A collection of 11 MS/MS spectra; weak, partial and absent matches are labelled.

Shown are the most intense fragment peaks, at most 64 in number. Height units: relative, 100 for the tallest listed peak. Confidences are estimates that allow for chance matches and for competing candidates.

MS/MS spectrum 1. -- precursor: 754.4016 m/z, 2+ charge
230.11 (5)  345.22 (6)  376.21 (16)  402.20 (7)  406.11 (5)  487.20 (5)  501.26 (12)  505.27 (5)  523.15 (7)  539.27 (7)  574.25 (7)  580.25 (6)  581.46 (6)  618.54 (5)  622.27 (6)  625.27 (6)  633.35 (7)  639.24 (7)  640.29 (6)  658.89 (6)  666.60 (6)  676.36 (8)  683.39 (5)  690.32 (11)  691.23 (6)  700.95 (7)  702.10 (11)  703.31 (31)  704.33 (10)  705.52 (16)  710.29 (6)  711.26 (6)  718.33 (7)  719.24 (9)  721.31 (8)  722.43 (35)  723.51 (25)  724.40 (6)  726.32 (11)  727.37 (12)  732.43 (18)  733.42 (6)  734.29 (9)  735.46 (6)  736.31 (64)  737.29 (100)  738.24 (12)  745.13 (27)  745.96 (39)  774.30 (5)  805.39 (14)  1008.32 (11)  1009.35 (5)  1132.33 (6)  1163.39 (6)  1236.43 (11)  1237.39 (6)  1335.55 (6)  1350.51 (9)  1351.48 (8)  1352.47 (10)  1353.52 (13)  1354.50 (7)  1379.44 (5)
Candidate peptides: {"[+229.1629]-DQTEATQEK[+229.1629]": "85%"}
Fragment assignments: 345.22 b1; 376.21 y1; 487.20 y2-H2O; 505.27 y2; 574.25 b3; 633.35 y3; 703.31 b4; 704.33 b4 13C; 734.29 y4; 745.13 precursor-H2O^2; 774.30 b5; 805.39 y5; 1132.33 b8

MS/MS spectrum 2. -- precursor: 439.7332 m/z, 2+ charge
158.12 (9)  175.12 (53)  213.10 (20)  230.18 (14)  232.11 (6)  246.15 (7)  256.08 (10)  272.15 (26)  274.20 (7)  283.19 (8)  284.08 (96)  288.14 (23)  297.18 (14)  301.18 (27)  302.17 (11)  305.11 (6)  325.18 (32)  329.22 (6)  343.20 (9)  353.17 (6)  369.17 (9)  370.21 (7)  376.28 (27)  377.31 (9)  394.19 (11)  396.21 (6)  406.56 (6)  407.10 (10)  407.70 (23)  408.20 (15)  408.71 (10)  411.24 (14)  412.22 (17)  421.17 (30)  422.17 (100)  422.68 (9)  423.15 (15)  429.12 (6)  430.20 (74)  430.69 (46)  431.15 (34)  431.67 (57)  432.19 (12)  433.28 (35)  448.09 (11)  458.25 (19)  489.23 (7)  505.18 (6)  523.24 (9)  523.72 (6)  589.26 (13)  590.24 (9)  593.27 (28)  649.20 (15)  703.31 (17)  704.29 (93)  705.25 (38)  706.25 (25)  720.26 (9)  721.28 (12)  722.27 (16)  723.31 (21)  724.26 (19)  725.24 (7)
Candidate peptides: not identified

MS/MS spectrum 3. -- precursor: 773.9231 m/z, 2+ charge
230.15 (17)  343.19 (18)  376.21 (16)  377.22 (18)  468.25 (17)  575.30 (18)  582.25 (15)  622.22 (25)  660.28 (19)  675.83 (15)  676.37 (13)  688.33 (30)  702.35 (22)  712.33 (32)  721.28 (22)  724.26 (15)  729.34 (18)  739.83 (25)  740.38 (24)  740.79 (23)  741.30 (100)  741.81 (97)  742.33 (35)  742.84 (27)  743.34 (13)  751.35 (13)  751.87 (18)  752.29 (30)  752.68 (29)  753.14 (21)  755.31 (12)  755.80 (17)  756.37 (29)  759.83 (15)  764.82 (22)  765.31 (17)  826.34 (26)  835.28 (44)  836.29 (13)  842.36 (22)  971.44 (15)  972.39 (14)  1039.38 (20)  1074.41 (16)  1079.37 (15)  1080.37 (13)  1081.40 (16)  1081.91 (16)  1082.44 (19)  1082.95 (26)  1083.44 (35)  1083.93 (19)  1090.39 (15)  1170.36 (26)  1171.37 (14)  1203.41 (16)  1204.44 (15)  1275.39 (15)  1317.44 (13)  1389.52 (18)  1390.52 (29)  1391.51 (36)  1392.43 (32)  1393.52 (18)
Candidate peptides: {"[+229.1629]-FMNVNPFPVPR": "99%"}
Fragment assignments: 377.22 b1; 468.25 y4; 622.22 b3; 712.33 y6; 721.28 b4; 764.82 precursor-H2O^2; 826.34 y7; 835.28 b5; 836.29 b5 13C; 1039.38 y9; 1079.37 b7; 1080.37 b7 13C; 1170.36 y10; 1171.37 y10 13C

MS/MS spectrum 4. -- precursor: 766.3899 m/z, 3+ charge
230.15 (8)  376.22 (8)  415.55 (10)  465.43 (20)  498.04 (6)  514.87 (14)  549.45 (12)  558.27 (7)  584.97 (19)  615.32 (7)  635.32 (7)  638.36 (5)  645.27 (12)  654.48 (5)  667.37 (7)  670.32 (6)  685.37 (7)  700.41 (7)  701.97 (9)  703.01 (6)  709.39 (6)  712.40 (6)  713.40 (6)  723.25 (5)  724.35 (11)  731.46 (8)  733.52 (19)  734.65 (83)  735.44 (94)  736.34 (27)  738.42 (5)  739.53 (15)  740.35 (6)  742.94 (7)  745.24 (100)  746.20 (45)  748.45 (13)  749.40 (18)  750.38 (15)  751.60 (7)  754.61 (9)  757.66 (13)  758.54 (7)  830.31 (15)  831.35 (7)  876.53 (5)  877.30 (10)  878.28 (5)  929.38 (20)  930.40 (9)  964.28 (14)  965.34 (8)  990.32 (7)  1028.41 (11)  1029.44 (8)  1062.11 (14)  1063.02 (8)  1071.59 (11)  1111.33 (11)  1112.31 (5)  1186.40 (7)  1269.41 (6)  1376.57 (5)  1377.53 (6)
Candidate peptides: {"[+229.1629]-LSNTQGVVSAFSTMM[+15.9949]SVHR": "55%", "[+229.1629]-LSNTQGVVSAFSTM[+15.9949]MSVHR": "45%"}
Fragment assignments for the first candidate: 498.04 y4; 514.87 b8^2; 549.45 b9-H2O^2; 558.27 b9^2; 635.32 y11^2; 645.27 b4 or y5; 667.37 b11^2; 701.97 b12-H2O^2; 734.65 y13^2; 745.24 a5; 830.31 b6; 831.35 b6 13C; 877.30 y7; 878.28 y7 13C; 929.38 b7; 930.40 b7 13C; 964.28 y8; 965.34 y8 13C; 1028.41 b8; 1029.44 b8 13C; 1062.11 b18^2; 1111.33 y9; 1112.31 y9 13C; 1186.40 b10; 1269.41 y11

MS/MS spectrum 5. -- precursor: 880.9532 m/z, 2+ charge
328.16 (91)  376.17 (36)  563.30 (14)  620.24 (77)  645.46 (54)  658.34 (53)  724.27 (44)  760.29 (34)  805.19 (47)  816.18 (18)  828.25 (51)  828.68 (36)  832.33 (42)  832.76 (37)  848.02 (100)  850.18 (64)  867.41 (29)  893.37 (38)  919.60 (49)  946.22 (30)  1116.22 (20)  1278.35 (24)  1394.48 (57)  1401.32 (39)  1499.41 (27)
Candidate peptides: no confident match

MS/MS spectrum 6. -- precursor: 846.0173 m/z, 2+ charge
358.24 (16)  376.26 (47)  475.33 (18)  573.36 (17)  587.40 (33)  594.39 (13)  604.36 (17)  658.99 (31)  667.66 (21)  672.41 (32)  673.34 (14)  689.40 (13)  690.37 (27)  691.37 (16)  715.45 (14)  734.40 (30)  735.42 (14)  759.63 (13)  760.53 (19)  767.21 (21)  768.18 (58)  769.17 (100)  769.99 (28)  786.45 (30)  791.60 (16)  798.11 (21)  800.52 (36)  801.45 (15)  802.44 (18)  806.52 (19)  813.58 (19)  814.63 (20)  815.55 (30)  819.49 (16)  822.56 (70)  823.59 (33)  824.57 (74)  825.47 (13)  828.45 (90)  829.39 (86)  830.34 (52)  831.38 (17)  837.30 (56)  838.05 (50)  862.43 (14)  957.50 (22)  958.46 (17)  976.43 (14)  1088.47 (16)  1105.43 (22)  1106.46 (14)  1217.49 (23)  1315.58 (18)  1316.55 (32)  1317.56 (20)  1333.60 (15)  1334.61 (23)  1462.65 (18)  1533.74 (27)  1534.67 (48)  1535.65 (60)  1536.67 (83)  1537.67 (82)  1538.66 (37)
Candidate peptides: {"[+229.1629]-QK[+229.1629]LETQEK[+229.1629]": "50%"}
Fragment assignments: 358.24 b1; 376.26 y1; 667.66 y7^2; 715.45 b2; 734.40 y4; 735.42 y4 13C; 800.52 a3; 828.45 b3; 837.30 precursor-H2O^2; 957.50 b4; 976.43 y6; 1315.58 b7; 1333.60 y7

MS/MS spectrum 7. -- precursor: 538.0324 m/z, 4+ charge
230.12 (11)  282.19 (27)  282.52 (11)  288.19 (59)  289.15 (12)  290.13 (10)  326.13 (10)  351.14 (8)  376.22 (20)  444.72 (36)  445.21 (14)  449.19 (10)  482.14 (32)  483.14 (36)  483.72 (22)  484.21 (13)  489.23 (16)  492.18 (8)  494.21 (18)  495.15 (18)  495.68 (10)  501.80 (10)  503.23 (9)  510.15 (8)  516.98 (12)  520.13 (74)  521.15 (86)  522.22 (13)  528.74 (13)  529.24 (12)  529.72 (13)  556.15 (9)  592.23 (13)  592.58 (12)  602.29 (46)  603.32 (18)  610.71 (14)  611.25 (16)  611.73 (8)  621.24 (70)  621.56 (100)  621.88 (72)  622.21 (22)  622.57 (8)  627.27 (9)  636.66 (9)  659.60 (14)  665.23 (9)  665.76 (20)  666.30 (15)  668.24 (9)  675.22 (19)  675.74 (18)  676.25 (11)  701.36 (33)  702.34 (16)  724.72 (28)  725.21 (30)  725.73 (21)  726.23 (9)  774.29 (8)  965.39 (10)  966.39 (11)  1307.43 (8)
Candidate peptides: no confident match

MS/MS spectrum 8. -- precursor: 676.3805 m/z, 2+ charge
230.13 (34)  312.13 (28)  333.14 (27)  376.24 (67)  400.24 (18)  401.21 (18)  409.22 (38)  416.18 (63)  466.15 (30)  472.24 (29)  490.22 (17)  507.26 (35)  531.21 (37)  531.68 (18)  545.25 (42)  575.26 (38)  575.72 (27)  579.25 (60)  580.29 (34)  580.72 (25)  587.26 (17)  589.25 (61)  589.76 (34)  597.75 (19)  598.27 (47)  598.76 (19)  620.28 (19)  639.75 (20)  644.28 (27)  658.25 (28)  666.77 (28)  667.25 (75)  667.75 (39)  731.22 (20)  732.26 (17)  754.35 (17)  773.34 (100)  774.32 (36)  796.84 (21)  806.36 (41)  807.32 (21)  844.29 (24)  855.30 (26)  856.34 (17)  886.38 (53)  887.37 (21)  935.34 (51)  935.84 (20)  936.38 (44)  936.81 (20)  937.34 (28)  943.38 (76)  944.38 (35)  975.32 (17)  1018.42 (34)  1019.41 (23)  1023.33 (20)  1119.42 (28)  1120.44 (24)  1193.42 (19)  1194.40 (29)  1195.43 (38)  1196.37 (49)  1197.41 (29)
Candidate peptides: {"[+42.0106]-NTARLRTPAPGR": "80%", "[+229.1629]-ADEWLMK[+229.1629] at M+1": "10%"}
Fragment assignments for the first candidate: 230.13 a2; 312.13 b3-NH3 or y3-NH3; 400.24 y4; 598.27 y6 or b5; 667.25 precursor-H2O^2; 754.35 y7 or b6; 855.30 b7; 856.34 b7 13C; 1023.33 b9 or y9; 1195.43 y11

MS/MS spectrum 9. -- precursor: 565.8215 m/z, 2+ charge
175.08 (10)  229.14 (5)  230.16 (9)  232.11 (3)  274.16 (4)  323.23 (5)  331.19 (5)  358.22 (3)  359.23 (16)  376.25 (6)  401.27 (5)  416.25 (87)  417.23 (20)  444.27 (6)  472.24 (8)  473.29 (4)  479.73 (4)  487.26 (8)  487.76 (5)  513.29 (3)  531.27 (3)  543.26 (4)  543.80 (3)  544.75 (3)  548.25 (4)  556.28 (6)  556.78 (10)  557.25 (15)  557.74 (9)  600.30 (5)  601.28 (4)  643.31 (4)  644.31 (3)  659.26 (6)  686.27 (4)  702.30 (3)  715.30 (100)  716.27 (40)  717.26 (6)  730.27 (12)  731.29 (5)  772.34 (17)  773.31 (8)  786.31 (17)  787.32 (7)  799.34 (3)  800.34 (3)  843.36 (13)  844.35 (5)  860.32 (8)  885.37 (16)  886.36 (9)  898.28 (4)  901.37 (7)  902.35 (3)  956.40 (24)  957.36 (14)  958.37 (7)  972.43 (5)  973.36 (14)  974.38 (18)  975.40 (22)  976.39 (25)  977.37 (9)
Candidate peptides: {"[+229.1629]-EQLDAGIR": "90%", "[+229.1629]-EIQDAVAR": "5%"}
Fragment assignments for the first candidate: 175.08 y1; 331.19 a1; 359.23 b1; 416.25 y4; 417.23 y4 13C; 487.26 b2; 513.29 y5-H2O; 531.27 y5; 556.78 precursor-H2O^2; 600.30 b3; 715.30 b4; 716.27 b4 13C; 772.34 y7; 773.31 y7 13C; 786.31 b5; 787.32 b5 13C; 843.36 b6; 844.35 b6 13C; 956.40 b7; 957.36 b7 13C

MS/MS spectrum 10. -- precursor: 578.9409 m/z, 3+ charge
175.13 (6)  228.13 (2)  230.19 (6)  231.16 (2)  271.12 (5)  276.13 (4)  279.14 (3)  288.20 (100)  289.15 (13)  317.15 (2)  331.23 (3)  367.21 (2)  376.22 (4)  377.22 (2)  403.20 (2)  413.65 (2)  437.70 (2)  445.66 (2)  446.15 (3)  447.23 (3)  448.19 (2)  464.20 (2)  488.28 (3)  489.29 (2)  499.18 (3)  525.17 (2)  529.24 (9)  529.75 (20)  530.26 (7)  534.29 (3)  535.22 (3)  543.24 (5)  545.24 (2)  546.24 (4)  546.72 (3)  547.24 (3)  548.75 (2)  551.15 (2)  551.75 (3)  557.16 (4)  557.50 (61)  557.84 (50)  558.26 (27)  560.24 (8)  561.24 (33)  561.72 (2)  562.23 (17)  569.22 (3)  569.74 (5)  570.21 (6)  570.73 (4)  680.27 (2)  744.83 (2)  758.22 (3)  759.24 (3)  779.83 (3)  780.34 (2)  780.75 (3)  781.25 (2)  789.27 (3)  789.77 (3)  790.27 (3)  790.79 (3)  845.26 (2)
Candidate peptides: {"[+229.1629]-M[+15.9949]GPSGGEGMEPERR": "45%", "[+229.1629]-MGPSGGEGM[+15.9949]EPERR": "5%"}
Fragment assignments for the first candidate: 175.13 y1; 331.23 y2; 557.50 y4

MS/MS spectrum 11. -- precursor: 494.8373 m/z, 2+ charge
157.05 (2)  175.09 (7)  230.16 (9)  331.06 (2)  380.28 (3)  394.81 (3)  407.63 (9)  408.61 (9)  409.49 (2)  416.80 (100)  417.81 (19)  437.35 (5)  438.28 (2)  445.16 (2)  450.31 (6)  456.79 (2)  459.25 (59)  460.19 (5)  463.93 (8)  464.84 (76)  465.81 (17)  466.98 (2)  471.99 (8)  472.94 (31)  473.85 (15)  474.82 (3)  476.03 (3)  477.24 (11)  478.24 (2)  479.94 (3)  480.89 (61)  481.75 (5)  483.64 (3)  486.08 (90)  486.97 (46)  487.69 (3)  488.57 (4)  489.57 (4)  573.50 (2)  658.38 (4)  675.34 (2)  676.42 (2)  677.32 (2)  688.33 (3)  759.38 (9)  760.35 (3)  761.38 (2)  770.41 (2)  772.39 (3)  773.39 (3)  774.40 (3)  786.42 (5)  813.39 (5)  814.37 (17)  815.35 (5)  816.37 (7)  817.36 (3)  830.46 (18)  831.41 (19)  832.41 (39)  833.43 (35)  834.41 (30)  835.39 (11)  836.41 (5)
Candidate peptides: not identified

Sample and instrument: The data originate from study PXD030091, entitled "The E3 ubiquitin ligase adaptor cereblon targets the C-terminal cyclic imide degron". The study's record names Homo sapiens and Bos taurus. Conditions of this sample: strain: MM.1S; material: cells. Digestion of the proteins employed trypsin. Acquired on Orbitrap Fusion Lumos with CID. Fragments were measured at unit resolution, so match them within 0.5 m/z.